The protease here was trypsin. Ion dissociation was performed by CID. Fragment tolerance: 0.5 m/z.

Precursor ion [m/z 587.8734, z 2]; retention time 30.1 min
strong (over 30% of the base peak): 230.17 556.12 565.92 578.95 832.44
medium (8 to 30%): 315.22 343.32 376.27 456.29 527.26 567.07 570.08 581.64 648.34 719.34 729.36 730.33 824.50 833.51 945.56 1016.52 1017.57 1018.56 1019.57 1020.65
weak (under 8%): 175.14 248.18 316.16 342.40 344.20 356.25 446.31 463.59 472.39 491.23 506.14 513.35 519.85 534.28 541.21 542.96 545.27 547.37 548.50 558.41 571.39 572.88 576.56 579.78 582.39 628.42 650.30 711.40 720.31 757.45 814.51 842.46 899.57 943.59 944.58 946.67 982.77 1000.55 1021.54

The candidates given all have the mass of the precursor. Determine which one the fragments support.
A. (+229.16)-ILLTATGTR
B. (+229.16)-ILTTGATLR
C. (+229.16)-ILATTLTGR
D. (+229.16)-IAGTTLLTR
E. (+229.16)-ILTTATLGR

Answer: C ((+229.16)-ILATTLTGR). Per candidate, the matched b and y ions number 8 for A, 7 for B, 14 for C, 5 for D and 9 for E.

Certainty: firm, 99%
Assignments:
| m/z | ion |
|---|---|
| 175.14 | y1 |
| 446.31 | y4 |
| 547.37 | y5 |
| 648.34 | y6 |
| 719.34 | y7 |
| 832.44 | y8 |
| 343.32 | b1 |
| 456.29 | b2 |
| 527.26 | b3 |
| 628.42 | b4 |
| 729.36 | b5 |
| 842.46 | b6 |
| 943.59 | b7 |
| 1000.55 | b8 |
| 711.40 | b5-18 |
| 824.50 | b6-18 |
| 315.22 | a1 |
| 578.95 | prec-18^2 |
| 720.31 | y7 13C |
| 833.51 | y8 13C |
| 944.58 | b7 13C |